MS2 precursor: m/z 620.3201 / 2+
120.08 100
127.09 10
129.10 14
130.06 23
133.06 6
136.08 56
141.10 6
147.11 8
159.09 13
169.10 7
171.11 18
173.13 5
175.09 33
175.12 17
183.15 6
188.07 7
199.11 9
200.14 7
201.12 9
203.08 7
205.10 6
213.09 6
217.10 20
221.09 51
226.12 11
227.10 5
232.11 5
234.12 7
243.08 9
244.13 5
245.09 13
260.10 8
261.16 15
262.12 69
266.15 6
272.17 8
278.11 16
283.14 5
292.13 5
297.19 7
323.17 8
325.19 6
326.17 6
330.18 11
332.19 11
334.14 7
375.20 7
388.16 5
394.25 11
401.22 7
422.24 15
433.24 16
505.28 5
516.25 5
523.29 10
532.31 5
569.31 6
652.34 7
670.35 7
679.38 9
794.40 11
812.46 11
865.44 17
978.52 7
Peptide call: FNIADFVTANK
Assignment confidence: 99%
Runners-up: none
Modified residues: none; Elemental formula: C57H86N14O17; Monoisotopic mass: 1238.6295 Da; Intensity explained: 38%; Backbone bonds with an ion: 9 of 10; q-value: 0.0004; Source protein: Protein disulfide-isomerase (PTSG_02152, F2U1C9); Location: 216-226; Precursor neutral mass: 1238.626 Da; Stretches of unproven order: F1-N2
Peak assignments: imm F (120.08), y1-18 (129.10), y1 (147.11), a2 (234.12), y2-17 (244.13), b2-17 (245.09), y2 (261.16), b2 (262.12), y3 (332.19), int ADF (334.14), b3 (375.20), y4 (433.24), y5 (532.31), y6 (679.38), y7 (794.40), y8 (865.44), y9 (978.52)

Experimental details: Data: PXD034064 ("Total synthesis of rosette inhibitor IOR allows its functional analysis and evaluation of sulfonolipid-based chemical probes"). Digest: trypsin.